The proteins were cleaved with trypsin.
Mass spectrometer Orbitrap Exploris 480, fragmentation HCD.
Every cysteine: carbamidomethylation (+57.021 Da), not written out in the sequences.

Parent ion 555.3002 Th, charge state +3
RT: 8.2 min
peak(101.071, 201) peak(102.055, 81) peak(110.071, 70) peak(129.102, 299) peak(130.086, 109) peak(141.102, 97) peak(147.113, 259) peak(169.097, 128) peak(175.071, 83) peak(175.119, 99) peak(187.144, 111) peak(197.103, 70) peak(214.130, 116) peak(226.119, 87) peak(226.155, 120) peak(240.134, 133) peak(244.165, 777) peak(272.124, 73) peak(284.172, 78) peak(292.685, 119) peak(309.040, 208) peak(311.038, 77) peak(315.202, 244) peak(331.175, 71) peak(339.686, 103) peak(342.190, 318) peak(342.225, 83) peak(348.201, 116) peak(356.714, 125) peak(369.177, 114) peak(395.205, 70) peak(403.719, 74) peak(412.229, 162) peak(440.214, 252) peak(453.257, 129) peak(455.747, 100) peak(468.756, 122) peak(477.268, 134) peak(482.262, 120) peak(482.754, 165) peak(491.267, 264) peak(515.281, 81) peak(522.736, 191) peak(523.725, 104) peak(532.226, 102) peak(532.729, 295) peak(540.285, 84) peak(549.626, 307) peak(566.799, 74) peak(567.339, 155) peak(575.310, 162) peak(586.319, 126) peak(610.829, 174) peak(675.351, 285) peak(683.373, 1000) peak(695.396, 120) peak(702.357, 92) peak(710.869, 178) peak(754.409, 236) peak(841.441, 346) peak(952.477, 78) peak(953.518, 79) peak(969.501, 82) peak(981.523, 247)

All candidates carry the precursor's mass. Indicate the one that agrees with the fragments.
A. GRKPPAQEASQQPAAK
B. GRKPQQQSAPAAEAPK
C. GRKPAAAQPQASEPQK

Answer: B, GRKPQQQSAPAAEAPK.

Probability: 99%
Explained peaks:
101.071: Imm-Q
102.055: Imm-E
129.102: y1-H2O
130.086: y1-NH3
141.102: int(AP-CO)
147.113: y1
169.097: int(AP)
197.103: b2-NH3
214.130: b2
226.119: int(PQ)
226.155: y2-H2O
240.134: int(APA)
244.165: y2
272.124: int(AAE)
284.172: b5^2
315.202: y3
339.686: b6-NH3^2
342.190: y7^2
342.225: b3
348.201: b6^2
369.177: int(PAAE)
403.719: b7-NH3^2
412.229: b7^2
440.214: int(PAAEA)
455.747: b8^2
482.262: b9-H2O^2
482.754: b9-NH3^2
491.267: b9^2
515.281: y5
549.626: precursor-NH3^3
566.799: b11-NH3^2
567.339: b5
575.310: b11^2
586.319: y6
610.829: b12^2
675.351: b13^2
683.373: y7
695.396: b6
702.357: b14-NH3^2
710.869: b14^2
754.409: y8
841.441: y9
952.477: y10-NH3
969.501: y10
981.523: b9